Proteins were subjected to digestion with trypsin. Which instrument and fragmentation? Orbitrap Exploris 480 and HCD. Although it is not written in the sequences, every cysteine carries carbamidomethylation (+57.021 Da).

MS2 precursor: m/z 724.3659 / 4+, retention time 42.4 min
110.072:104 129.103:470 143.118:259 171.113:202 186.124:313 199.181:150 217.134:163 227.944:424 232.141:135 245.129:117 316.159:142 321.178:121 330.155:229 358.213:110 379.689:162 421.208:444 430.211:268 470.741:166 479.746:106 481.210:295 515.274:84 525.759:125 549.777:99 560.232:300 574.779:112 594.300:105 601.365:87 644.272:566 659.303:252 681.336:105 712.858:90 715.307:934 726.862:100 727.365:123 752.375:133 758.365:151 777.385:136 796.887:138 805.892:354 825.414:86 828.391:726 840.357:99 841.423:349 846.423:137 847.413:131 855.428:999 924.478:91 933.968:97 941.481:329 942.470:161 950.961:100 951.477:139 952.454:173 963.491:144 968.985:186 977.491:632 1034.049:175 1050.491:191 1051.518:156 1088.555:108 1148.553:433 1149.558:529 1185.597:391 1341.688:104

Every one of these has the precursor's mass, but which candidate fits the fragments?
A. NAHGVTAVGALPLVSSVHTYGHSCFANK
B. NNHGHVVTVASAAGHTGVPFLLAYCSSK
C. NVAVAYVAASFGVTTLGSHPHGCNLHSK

Option: B; peptide: NNHGHVVTVASAAGHTGVPFLLAYCSSK.

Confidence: 0.99
Peaks accounted for: 321.18: y3 +SSK; 481.21: y4 +C; 644.27: y5 +Y; 715.31: y6 +A; 828.39: y7 +L; 941.48: y8 +L; 1088.56: y9 +F; 1185.60: y10 +P; 1341.69: y12 +GV; 968.99: y19++; 560.23: b5; 659.30: b6 +V; 330.16: b6++; 758.37: b7 +V; 379.69: b7++; 430.21: b8++ +T; 479.75: b9++ +V; 515.27: b10++ +A; 594.30: b12++ +SA; 726.86: b15++ +AGH; 777.39: b16++ +T; 805.89: b17++ +G; 855.43: b18++ +V; 977.49: b20++ +PF; 1034.05: b21++ +L; 129.10: y1-H2O; 712.86: y13-H2O++; 841.42: b8-H2O; 421.21: b8-H2O++; 470.74: b9-H2O++; 549.78: b11-H2O++; 796.89: b17-H2O++; 846.42: b18-H2O++; 143.12: int(VA-CO); 171.11: int(VA); 217.13: int(PF-CO); 245.13: int(PF); 358.21: int(PFL); 110.07: Imm-H; 727.37: b15++ isotope